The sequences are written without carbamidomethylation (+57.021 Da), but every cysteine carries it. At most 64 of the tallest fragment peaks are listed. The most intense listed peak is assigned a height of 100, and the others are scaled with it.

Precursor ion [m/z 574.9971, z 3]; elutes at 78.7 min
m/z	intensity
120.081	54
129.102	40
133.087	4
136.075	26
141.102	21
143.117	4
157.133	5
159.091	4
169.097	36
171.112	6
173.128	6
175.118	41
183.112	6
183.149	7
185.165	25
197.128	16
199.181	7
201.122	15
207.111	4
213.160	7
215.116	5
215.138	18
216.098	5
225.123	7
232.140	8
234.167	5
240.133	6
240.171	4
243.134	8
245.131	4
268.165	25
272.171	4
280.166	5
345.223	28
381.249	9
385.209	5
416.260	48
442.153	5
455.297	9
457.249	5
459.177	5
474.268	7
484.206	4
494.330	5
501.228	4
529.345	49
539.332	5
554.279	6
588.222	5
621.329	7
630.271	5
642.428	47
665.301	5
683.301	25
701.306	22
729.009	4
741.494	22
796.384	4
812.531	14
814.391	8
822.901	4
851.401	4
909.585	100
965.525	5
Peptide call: EIDGSQAIPAVILAIGR (near certain, 99%)
Modifications: none; Calculated monoisotopic mass: 1721.9676 Da; Intensity explained: 67%; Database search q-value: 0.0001; Source protein: Adenylate kinase (adk, Q2RFR8); Residues: 194-210; Measured neutral mass: 1721.969 Da; Residues whose order the peaks leave open: E1-I2, D3-Q6
Peak identities:
- y1, 175.12
- y2, 232.14
- y3, 345.22
- y4, 416.26
- y5, 529.35
- y6, 642.43
- y7, 741.49
- y8, 812.53
- y9, 909.59
- y9++, 455.30
- b2, 243.13
- b6, 630.27
- b7, 701.31
- b8, 814.39
- y2-NH3, 215.12
- b2-H2O, 225.12
- b5-H2O, 484.21
- b7-H2O, 683.30
- b8-H2O, 796.38
- a2, 215.14
- int PA-CO, 141.10
- int AV-CO, 143.12
- int PA, 169.10
- int AV, 171.11
- int VI-CO, 185.17
- int VI, 213.16
- int SQ, 216.10
- int PAV, 268.17
- int IPAV, 381.25
- int PAVIL, 494.33

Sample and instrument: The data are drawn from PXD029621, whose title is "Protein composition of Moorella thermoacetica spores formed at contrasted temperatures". Sample origin: Moorella thermoacetica ATCC 39073. The study asks how sporulation temperature affects the structure and protein composition of Moorella thermoacetica spores. Spores were produced at the optimal (55 °C) or low-limit (45 °C) temperature, and total spore protein extracts were compared by label-free shotgun proteomics on three biological replicates per temperature. Sample details: strain: ATCC 39073; material: spores; treatment: sporulation at 55 °C; medium: meat liver agar; extract: total spore protein extract. Cleavage enzyme: trypsin. Run on Exactive Plus, fragmented with HCD.